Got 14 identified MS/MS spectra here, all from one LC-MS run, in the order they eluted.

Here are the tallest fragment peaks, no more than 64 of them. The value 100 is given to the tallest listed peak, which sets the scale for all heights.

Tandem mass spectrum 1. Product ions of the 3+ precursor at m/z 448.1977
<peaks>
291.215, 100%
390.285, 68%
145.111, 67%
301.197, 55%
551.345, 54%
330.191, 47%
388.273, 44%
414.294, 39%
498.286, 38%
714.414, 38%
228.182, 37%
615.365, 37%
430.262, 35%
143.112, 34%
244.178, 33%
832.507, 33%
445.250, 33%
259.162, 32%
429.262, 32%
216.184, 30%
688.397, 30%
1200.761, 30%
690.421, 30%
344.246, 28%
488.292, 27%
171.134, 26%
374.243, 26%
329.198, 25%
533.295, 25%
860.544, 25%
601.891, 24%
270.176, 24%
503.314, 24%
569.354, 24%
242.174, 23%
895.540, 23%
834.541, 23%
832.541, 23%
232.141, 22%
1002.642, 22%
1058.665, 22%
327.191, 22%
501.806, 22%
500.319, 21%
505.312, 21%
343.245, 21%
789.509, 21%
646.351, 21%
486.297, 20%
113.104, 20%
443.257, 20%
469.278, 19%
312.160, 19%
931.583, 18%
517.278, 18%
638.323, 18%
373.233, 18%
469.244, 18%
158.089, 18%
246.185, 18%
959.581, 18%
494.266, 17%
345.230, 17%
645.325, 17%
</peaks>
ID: [+144.1021]-SLC[+45.9877]NLGSC[+45.9877]GPR
ID confidence: 90%
Other possibilities: n/a
Formula: C49[13C]3H91N16[15N]O16S4
Assignments: {"145.111": "cleaved tag", "329.198": "y3+", "232.141": "b1+", "345.230": "b2+"}

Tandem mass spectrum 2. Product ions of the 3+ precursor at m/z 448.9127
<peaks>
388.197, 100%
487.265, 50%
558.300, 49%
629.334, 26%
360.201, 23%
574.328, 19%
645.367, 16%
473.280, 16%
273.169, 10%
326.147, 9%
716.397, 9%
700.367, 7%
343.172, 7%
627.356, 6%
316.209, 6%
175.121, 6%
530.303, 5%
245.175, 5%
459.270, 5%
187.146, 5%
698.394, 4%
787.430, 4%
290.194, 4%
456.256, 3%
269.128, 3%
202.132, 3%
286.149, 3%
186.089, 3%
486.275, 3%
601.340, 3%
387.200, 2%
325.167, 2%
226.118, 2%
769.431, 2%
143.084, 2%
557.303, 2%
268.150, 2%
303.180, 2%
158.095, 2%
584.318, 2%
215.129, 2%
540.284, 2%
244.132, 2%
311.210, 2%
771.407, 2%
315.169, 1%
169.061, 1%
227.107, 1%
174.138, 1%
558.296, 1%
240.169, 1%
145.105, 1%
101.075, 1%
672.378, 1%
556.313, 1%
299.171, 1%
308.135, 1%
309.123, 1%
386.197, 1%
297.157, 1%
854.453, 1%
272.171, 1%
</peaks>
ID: [+144.1021]-GADVAAAATIGQR
ID confidence: 99%
Other possibilities: n/a
Formula: C53[13C]3H97N18[15N]O19
Assignments: {"388.197": "b3+", "487.265": "b4+", "558.300": "b5+", "629.334": "b6+", "360.201": "y3+", "574.328": "y5+", "645.367": "y6+", "473.280": "y4+", "273.169": "b2+", "716.397": "y7+", "700.367": "b7+", "343.172": "y3-NH3+", "627.356": "y6-H2O+", "175.121": "y1+", "530.303": "a5+", "245.175": "a2+", "459.270": "a4+", "698.394": "y7-H2O+", "787.430": "y8+", "456.256": "y4-NH3+", "202.132": "b1+", "286.149": "y2-NH3+", "186.089": "GQ internal", "601.340": "a6+", "769.431": "y8-H2O+", "557.303": "y5-NH3+", "303.180": "y2+", "158.095": "y1-NH3+", "540.284": "b5-H2O+", "771.407": "b8+", "174.138": "a1+", "672.378": "a7+", "556.313": "y5-H2O+", "299.171": "IGQ internal", "854.453": "b9-H2O+"}

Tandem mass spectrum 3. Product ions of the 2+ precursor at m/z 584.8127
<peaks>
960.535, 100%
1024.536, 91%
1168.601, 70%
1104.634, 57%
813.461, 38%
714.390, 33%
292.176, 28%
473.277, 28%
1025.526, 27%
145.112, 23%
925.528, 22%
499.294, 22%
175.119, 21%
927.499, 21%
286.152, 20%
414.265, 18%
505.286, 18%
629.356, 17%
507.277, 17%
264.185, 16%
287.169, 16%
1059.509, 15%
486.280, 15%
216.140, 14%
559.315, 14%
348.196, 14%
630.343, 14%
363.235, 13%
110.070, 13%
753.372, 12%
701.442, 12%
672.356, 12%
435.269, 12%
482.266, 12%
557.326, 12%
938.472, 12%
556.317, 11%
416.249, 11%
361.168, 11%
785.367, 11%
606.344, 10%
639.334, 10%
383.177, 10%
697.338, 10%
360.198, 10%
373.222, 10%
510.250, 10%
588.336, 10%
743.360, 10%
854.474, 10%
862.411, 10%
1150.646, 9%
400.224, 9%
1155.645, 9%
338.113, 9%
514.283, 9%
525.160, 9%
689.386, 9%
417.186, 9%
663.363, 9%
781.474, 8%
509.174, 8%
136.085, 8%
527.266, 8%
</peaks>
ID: [+144.1021]-FVNTM[+15.9949]LQR
ID confidence: 90%
Other possibilities: n/a
Formula: C48[13C]3H85N14[15N]O14S
Assignments: {"813.461": "y7-CH4SO+", "714.390": "y6-CH4SO+", "292.176": "b1+", "175.119": "y1+", "286.152": "y2-NH3+", "505.286": "b3+", "264.185": "a1+", "753.372": "b5+", "606.344": "b4+", "588.336": "b4-H2O+"}

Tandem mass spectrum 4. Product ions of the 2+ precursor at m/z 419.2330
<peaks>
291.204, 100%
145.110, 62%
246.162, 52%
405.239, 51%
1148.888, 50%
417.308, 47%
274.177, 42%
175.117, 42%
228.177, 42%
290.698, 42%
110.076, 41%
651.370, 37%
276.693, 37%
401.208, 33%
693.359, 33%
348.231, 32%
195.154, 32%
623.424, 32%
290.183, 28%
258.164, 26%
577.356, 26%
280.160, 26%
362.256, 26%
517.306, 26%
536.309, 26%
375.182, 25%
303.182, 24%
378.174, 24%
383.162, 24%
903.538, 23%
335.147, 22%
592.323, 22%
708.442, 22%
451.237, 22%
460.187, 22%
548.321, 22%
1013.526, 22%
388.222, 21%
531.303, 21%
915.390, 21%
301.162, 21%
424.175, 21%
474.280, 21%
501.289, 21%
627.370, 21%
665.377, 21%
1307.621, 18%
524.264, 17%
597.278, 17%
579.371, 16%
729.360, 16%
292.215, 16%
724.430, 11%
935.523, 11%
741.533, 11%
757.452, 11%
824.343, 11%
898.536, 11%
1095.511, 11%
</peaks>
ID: [+144.1021]-TGFAAAR
ID confidence: 90%
Other possibilities: n/a
Formula: C34[13C]3H60N11[15N]O10
Assignments: {"145.110": "cleaved tag", "175.117": "y1+", "303.182": "b2+", "592.323": "b5+"}

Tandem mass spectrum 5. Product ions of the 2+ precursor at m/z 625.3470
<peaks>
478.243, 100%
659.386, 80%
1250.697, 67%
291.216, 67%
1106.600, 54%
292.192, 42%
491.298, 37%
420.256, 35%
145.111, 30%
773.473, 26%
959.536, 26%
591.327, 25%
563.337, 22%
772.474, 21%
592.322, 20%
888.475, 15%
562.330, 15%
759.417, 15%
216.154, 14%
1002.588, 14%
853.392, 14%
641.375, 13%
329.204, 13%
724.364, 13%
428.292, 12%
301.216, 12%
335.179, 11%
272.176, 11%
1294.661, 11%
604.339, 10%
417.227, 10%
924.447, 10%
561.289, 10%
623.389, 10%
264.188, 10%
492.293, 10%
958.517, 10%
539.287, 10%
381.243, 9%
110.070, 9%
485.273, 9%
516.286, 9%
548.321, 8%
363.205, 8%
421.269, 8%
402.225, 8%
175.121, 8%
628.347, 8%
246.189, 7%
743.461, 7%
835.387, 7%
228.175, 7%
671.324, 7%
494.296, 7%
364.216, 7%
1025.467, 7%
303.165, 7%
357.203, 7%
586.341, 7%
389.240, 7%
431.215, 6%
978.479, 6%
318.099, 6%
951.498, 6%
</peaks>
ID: [+144.1021]-FADLPAAEK[+144.1021]
ID confidence: 99%
Other possibilities: n/a
Formula: C52[13C]6H92N12[15N]2O16
Assignments: {"478.243": "b3+", "659.386": "y5+", "291.216": "y1+", "491.298": "y3+", "420.256": "y2+", "145.111": "cleaved tag", "591.327": "b4+", "772.474": "y6+", "562.330": "y4+", "759.417": "b6+", "641.375": "y5-H2O+"}

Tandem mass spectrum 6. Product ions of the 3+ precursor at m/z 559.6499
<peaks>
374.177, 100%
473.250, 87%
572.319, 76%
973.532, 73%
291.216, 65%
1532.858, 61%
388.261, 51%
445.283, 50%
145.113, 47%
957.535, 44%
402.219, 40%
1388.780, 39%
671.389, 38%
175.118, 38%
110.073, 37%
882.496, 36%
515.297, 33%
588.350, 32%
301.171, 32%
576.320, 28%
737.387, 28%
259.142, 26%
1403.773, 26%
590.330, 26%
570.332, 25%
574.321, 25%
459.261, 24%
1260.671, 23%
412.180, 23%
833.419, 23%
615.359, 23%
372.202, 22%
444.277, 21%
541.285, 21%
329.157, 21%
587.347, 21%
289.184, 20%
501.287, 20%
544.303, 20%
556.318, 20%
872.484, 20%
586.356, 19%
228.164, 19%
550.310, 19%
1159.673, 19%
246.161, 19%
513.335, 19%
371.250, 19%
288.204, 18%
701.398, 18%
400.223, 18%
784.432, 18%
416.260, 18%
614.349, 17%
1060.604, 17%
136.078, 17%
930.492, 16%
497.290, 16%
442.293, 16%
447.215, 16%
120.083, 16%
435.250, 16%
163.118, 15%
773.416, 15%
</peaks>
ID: [+144.1021]-GGDVVVIRYEGPK[+144.1021]
ID confidence: 99%
Other possibilities: n/a
Formula: C70[13C]6H125N19[15N]2O21
Assignments: {"374.177": "b3+", "473.250": "b4+", "572.319": "b5+", "291.216": "y1+", "388.261": "y2+", "445.283": "y3+", "671.389": "b6+", "737.387": "y5+", "574.321": "y4+", "556.318": "y4-H2O+", "701.398": "y11-NH3++", "136.078": "Y immonium"}

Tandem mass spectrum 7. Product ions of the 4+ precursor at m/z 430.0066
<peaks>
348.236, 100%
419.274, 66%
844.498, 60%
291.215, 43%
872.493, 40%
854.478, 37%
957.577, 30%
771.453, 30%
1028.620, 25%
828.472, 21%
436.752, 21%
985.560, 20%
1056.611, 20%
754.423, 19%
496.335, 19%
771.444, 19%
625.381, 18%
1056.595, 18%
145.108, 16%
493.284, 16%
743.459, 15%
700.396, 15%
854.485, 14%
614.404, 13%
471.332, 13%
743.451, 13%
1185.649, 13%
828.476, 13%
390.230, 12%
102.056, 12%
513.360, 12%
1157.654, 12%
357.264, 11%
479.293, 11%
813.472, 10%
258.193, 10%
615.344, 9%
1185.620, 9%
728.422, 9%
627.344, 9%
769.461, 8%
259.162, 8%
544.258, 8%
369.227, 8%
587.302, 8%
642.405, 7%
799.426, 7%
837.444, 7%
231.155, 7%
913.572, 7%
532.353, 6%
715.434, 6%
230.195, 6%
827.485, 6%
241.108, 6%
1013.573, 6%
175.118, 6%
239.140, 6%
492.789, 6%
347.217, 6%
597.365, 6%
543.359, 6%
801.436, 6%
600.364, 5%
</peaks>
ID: [+144.1021]-LVREETLAEIAGK[+144.1021]
ID confidence: 99%
Other possibilities: n/a
Formula: C70[13C]6H133N19[15N]2O23
Assignments: {"348.236": "y2+", "419.274": "y3+", "844.498": "a6+", "291.215": "y1+", "872.493": "b6+", "1028.620": "a8+", "436.752": "b6++", "1056.611": "b8+", "754.423": "b5-NH3+", "496.335": "b3-NH3+", "771.444": "b5+", "625.381": "b4-NH3+", "145.108": "cleaved tag", "493.284": "b7++", "854.485": "b6-H2O+", "743.451": "a5+", "1185.649": "b9+", "102.056": "E immonium", "513.360": "b3+", "357.264": "b2+", "258.193": "b1+", "642.405": "b4+", "532.353": "y4+", "230.195": "a1+"}

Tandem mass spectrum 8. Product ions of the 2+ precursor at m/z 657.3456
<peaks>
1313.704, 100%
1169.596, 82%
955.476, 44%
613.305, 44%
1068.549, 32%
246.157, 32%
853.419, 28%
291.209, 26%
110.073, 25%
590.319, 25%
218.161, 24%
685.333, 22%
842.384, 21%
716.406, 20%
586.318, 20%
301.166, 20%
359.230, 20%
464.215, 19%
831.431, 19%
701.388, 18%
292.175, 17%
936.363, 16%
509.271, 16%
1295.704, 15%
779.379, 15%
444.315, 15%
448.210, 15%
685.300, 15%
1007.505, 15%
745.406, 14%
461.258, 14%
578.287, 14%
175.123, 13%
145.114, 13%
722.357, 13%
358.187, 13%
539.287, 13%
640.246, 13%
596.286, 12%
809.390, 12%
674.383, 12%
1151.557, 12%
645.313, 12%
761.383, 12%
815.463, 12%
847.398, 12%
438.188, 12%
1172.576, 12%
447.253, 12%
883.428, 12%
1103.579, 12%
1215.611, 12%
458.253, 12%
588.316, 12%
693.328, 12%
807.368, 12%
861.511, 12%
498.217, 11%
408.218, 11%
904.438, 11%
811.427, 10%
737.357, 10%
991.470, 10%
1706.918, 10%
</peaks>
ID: [+144.1021]-TILNDYAGFR
ID confidence: 90%
Other possibilities: n/a
Formula: C57[13C]3H92N15[15N]O17
Assignments: {"1313.704": "p+", "955.476": "y8+", "613.305": "y5+", "1068.549": "y9+", "246.157": "b1+", "218.161": "a1+", "842.384": "y7+", "701.388": "b5+", "596.286": "y5-NH3+"}

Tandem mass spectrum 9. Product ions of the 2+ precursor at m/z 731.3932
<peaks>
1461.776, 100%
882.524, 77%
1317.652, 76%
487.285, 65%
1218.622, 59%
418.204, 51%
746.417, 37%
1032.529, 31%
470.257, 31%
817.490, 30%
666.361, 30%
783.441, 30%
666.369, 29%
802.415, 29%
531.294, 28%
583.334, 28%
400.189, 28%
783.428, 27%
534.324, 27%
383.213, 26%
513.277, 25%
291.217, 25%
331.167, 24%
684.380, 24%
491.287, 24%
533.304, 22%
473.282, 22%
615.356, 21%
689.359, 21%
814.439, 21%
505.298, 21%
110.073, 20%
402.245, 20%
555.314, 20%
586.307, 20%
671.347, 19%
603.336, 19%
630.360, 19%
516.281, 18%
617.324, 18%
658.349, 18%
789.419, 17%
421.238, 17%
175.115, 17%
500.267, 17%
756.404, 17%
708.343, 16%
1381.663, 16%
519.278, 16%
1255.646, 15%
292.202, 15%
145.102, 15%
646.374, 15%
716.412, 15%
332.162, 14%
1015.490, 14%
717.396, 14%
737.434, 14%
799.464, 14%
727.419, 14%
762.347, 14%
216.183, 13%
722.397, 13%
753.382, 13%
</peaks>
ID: [+144.1021]-VWETISDGALAR
ID confidence: 90%
Other possibilities: n/a
Formula: C62[13C]3H104N17[15N]O20
Assignments: {"1461.776": "p+", "1218.622": "y11+", "1032.529": "b8+", "689.359": "y7+", "671.347": "y7-H2O+", "1015.490": "y10-NH3+", "216.183": "a1+", "722.397": "p-H2O++"}

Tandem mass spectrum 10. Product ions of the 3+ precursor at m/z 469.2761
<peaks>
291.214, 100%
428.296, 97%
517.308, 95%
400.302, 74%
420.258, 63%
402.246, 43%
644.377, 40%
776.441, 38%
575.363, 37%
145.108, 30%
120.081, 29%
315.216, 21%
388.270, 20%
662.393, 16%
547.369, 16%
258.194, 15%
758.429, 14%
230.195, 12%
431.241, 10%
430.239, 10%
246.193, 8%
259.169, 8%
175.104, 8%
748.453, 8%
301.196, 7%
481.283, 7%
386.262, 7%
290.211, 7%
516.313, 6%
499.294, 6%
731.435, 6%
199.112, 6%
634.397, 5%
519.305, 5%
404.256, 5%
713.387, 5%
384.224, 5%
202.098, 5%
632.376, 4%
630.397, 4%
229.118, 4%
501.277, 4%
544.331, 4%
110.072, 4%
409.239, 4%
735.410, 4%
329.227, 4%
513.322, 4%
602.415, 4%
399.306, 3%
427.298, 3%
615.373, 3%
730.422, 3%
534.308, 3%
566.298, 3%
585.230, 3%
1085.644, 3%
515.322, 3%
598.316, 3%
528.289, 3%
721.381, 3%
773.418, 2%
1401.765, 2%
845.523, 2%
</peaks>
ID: [+144.1021]-IGLFSNLPEK[+144.1021]
ID confidence: 99%
Other possibilities: n/a
Formula: C60[13C]6H108N14[15N]2O17
Assignments: {"291.214": "y1+", "428.296": "b3+", "517.308": "y3+", "400.302": "a3+", "420.258": "y2+", "402.246": "y2-H2O+", "644.377": "b5-H2O+", "776.441": "b6+", "575.363": "b4+", "145.108": "cleaved tag", "120.081": "F immonium", "315.216": "b2+", "662.393": "b5+", "547.369": "a4+", "258.194": "b1+", "758.429": "b6-H2O+", "230.195": "a1+", "499.294": "y3-H2O+", "630.397": "y4+"}

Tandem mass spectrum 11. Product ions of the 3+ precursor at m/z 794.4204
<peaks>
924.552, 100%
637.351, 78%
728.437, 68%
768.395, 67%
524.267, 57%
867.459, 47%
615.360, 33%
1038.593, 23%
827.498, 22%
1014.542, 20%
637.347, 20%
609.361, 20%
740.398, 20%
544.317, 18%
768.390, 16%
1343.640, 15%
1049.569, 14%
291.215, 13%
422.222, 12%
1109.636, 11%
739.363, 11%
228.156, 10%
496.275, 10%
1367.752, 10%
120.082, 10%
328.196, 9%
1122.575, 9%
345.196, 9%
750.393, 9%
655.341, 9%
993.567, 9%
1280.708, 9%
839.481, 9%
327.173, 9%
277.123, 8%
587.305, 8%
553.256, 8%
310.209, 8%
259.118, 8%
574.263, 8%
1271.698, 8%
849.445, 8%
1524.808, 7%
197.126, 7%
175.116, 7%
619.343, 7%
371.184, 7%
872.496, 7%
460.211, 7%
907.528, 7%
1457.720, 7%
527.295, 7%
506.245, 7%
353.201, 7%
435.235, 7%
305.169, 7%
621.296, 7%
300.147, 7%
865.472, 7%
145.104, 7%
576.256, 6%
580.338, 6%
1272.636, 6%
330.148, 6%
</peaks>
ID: [+144.1021]-AHGNLMVFSGNANPVLAAQVAR
ID confidence: 99%
Other possibilities: n/a
Formula: C101[13C]3H169N32[15N]O29S
Assignments: {"924.552": "y9+", "637.351": "b5+", "728.437": "y7+", "768.395": "b6+", "524.267": "b4+", "867.459": "b7+", "615.360": "y6+", "1038.593": "y10+", "827.498": "y8+", "1014.542": "b8+", "740.398": "a6+", "544.317": "y5+", "1343.640": "b12+", "1109.636": "y11+", "496.275": "a4+", "1367.752": "y14+", "120.082": "F immonium", "328.196": "y3-NH3+", "750.393": "b6-H2O+", "1280.708": "y13+", "310.209": "PVL internal", "849.445": "b7-H2O+", "197.126": "PV internal", "175.116": "y1+", "619.343": "b5-H2O+", "907.528": "y9-NH3+", "1457.720": "b13+", "527.295": "y5-NH3+", "353.201": "b2+", "580.338": "PVLAAQ internal", "1272.636": "b11+"}

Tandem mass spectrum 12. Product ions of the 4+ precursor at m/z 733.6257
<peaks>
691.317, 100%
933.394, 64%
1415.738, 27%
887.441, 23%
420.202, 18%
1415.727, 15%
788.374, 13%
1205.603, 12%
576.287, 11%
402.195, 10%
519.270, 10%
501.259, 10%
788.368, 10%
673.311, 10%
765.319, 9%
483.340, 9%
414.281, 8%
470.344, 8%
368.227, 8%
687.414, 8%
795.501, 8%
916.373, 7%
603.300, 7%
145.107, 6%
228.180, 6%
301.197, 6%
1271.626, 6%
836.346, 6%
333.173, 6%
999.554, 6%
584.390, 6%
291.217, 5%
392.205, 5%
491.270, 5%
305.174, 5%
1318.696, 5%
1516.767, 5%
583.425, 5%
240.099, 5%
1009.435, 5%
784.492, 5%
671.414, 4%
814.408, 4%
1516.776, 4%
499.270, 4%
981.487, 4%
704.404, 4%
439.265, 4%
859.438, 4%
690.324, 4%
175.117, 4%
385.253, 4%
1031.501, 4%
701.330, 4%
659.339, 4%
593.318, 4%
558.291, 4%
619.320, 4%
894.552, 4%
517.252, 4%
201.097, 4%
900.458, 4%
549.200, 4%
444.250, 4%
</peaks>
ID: [+144.1021]-GMSVGDPVLSAEQTPIK[+144.1021]PGNC[+45.9877]MPLR
ID confidence: 99%
Other possibilities: n/a
Formula: C119[13C]6H211N33[15N]2O37S4
Assignments: {"691.317": "b6+", "933.394": "y8+", "1415.738": "y11+", "887.441": "b8+", "420.202": "b3+", "788.374": "b7+", "1205.603": "y9+", "576.287": "b5+", "402.195": "b3-H2O+", "519.270": "b4+", "501.259": "b4-H2O+", "673.311": "b6-H2O+", "483.340": "PIK[+144.1021] internal", "368.227": "y3-NH3+", "916.373": "y8-NH3+", "603.300": "y9++", "145.107": "cleaved tag", "836.346": "y7+", "333.173": "b2+", "584.390": "TPIK[+144.1021] internal", "392.205": "a3+", "305.174": "a2+", "1318.696": "y10+", "1516.767": "b14+", "814.408": "y13-NH3++", "1516.776": "y12+", "499.270": "y4-NH3+", "859.438": "a8+", "175.117": "y1+", "385.253": "y3+", "558.291": "b5-H2O+"}

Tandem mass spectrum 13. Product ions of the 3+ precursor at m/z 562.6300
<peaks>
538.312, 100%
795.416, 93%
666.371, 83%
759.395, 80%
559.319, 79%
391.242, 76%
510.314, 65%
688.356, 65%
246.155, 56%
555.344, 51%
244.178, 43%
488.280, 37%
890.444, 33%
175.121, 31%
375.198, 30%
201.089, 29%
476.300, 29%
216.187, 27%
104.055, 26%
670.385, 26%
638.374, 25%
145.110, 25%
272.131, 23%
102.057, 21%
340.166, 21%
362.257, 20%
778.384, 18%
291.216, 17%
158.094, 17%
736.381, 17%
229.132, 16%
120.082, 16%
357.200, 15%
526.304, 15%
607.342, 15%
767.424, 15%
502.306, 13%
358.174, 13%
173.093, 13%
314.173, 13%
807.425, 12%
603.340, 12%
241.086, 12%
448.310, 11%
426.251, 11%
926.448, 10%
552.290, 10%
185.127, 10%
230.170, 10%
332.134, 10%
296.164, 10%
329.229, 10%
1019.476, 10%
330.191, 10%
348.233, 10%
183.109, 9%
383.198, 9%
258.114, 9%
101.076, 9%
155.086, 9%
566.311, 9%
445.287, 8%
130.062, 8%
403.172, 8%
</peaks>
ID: [+144.1021]-LAFMEAVLTGM[+15.9949]AK[+144.1021]
ID confidence: 90%
Other possibilities: n/a
Formula: C70[13C]6H128N16[15N]2O20S2
Assignments: {"476.300": "b3+", "104.055": "M immonium", "145.110": "cleaved tag", "102.057": "E immonium", "362.257": "y2+", "291.216": "y1+", "736.381": "b5+", "120.082": "F immonium", "607.342": "b4+", "807.425": "b6+", "448.310": "a3+", "329.229": "b2+", "566.311": "y4+"}

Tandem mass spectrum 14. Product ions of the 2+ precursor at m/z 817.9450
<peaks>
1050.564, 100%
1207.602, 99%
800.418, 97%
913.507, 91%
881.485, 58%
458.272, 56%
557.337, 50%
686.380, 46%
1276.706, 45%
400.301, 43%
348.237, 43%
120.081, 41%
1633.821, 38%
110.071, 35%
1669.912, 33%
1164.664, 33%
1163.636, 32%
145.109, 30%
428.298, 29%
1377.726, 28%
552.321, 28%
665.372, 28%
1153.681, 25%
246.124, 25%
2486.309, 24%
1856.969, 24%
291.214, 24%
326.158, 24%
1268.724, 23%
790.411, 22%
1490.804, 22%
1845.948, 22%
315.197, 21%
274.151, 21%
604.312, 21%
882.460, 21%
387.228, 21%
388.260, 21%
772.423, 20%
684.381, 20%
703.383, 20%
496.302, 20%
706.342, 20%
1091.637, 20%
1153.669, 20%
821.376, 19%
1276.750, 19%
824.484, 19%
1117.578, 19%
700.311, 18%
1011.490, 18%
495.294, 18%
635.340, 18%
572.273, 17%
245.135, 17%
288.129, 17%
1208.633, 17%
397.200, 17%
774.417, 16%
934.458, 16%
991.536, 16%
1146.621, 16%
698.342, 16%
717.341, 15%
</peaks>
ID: [+144.1021]-LGLPVEALFSTMGR
ID confidence: 90%
Other possibilities: n/a
Formula: C71[13C]3H123N18[15N]O20S
Assignments: {"1207.602": "y11+", "400.301": "a3+", "120.081": "F immonium", "145.109": "cleaved tag", "428.298": "b3+", "1377.726": "y13+", "604.312": "y11++", "882.460": "y8+", "1153.669": "b10-H2O+", "824.484": "b7+", "1011.490": "y9+", "397.200": "y7-H2O++", "698.342": "y6+"}
Another precursor seems to contribute: [+144.1021]-ELAVENIHLIPDGNAEFTNGM[+15.9949]GMLVDK[+144.1021]SDLGFGK[+144.1021] [z=5] - y1+ 291.214, y2+ 348.237, b3+ 458.272, b5+ 686.380, b7+ 913.507, b8+ 1050.564

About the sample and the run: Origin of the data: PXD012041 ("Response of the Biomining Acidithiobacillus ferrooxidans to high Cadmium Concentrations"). The sample is from Acidithiobacillus ferrooxidans ATCC 53993. Experimental condition: strain: ATCC 53993; material: cells; itraq mix: control (114), adapted to 100 mM CdSO4 (115), 60 min shock in 75 mM CdSO4 (116). The protein sample was treated with trypsin for digestion. Measurements were performed with TripleTOF 5600 as the instrument.